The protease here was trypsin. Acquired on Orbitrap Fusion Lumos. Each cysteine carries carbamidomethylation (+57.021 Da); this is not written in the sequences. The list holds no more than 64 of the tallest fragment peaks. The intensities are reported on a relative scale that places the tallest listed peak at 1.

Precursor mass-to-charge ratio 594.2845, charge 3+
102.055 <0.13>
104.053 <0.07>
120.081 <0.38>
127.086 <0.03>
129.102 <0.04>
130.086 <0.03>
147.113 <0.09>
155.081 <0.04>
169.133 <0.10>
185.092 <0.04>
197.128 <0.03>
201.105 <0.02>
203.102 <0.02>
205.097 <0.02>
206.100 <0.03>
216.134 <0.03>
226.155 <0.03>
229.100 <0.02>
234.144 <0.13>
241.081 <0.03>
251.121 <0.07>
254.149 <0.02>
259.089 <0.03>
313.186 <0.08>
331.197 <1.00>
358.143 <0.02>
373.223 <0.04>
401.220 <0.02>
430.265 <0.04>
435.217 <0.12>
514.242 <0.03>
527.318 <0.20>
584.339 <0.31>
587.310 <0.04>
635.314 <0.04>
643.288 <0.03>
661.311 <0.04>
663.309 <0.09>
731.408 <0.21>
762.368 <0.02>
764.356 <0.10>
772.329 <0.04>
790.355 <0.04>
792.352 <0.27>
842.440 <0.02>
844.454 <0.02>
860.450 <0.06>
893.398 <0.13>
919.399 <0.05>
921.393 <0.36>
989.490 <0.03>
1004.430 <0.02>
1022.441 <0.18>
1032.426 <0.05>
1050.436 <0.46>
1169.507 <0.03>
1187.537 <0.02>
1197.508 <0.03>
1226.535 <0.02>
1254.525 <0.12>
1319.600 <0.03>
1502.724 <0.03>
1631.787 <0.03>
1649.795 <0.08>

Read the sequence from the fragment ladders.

Neutral precursor mass: 1779.832 Da, from m/z 594.2845 at charge 3+.

The y series is read from the C-terminus and starts from water plus a proton (19.018):
y1 147.113: +128.095 = K
y2 234.144: +87.031 = S
y3 331.197: +97.053 = P
y4 430.265: +99.068 = V
y5 527.318: +97.053 = P
y6 584.339: +57.021 = G
y7 731.408: +147.069 = F
y8 860.450: +129.042 = E
y9 989.490: +129.040 = E
y ion 1502.724: +513.234 = an unresolved gap
y ion 1649.795: +147.071 = F
End of the y ladder to MH+: 131.04 = M

In the b series, reading runs from the N-terminus and begins at a proton (1.007):
b ion 435.217: +434.210 = an unresolved gap
b ion 663.309: +228.092 = tentatively D + L/I, or E + V, or M + P, or N + N, order unknown
b ion 792.352: +129.043 = E
b ion 921.393: +129.041 = E
b ion 1050.436: +129.043 = E
b ion 1197.508: +147.072 = F
b ion 1254.525: +57.017 = G

The complement of y 1502.724 lies 156.09 from b 435.217: R

These singly charged ions give only part of the sequence: MFR[228.092]EEEFGPVPSK.

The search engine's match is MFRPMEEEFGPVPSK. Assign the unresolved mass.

228.092 = PM (calculated 228.093)
Whole peptide: calculated 1779.832 Da, measured 1779.832.

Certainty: very strong
Labelled peaks: y3 = 331.197, b8 = 1050.436, imm(F) = 120.081, b7 = 921.393, y6 = 584.339, b6 = 792.352, y7 = 731.408, y5 = 527.318, a8 = 1022.441, y2 = 234.144, imm(E) = 102.055, a7 = 893.398, b10 = 1254.525, b3 = 435.217, a6 = 764.356, int(PV-CO) = 169.133, b5 = 663.309, y1 = 147.113, y3-H2O = 313.186, y14 = 1649.795, a2 = 251.121, imm(M) = 104.053, y8 = 860.450, b8-H2O = 1032.426, y4 = 430.265, int(GP) = 155.081, y1-H2O = 129.102, int(PS) = 185.092, a5 = 635.314, y13 = 1502.724, a9 = 1169.507, y1-NH3 = 130.086, y9 = 989.490, b9 = 1197.508, y2-H2O = 216.134, int(GP-CO) = 127.086, y14-H2O = 1631.787, int(PV) = 197.128, int(RPME) = 514.242, int(PM-CO) = 201.105, a10 = 1226.535, y8-H2O = 842.440, int(PME) = 358.143, int(PM) = 229.100, int(FGPV) = 401.220, int(FG) = 205.097, int(GPV) = 254.149